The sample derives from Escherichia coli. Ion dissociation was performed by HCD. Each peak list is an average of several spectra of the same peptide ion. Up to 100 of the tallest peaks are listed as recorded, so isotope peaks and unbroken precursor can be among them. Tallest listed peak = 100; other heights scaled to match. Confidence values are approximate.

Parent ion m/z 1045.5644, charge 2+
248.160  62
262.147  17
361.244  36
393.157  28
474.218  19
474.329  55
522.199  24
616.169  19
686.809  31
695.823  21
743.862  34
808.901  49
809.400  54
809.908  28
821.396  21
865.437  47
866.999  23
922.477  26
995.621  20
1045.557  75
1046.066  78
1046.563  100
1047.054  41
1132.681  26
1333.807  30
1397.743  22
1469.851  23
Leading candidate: MFNEVHSIHGHTLLLITK - 0.99
Chemical formula: C95H152N26O25S
Intensity explained: 79%
Cleavages seen: 9 of 17
Protein: CsgBAC operon transcriptional regulatory protein (csgD, P52106)
Protein's organism: Escherichia coli
Peak assignments: precursor++ 13C2 = 1046.563, precursor++ 13C = 1046.066, precursor++ = 1045.557, y2 = 248.160, y4 = 474.329, b14++ 13C = 809.400, b14++ = 808.901, b15++ = 865.437, precursor++ 13C3 = 1047.054, y3 = 361.244, b12-H2O++ = 686.809, b3 = 393.157, b14++ 13C2 = 809.908, y10 = 1132.681, b4 = 522.199, y13 = 1469.851, b12++ = 695.823, y9 = 995.621